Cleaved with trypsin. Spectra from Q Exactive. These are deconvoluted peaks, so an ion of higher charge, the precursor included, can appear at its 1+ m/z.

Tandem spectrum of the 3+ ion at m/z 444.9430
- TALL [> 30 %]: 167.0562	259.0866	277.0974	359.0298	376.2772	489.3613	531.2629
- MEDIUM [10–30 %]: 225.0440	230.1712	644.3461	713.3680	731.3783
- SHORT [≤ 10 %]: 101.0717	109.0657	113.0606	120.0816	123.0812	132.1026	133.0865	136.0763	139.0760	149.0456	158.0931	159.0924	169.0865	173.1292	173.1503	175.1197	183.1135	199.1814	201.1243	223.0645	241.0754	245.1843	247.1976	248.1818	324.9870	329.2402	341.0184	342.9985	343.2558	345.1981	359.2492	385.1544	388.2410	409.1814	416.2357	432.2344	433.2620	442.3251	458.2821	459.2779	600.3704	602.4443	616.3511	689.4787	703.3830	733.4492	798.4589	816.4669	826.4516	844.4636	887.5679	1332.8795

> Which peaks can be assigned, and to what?
y_1	376.2772
y_2	489.3613
y_2++	245.1843
y_3	602.4443
y_4	689.4787
b_1	345.1981
b_2	416.2357
b_3	531.2629
b_4	644.3461
b_5	731.3783
b_6	844.4636
y_1-NH3	359.2492
b_5-H2O	713.3680
b_6-H2O	826.4516
a_2	388.2410
a_4	616.3511
a_5	703.3830
a_6	816.4669
whole tag	230.1712

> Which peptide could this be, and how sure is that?
(tmt)-DADLSLIK(tmt)
Confidence: 0.99

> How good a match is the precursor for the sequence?
Using the theoretical m/z of 444.9428, one obtains an error of +0.4 ppm.

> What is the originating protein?
Ketol-acid reductoisomerase (NADP(+)) (ilvC, Q0KCU2), residues 8 to 15.

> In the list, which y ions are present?
y1, y2, y3 and y4.

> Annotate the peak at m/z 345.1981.
m/z 345.1981 is identified as b_1, representing the first residue (D), charge 1+.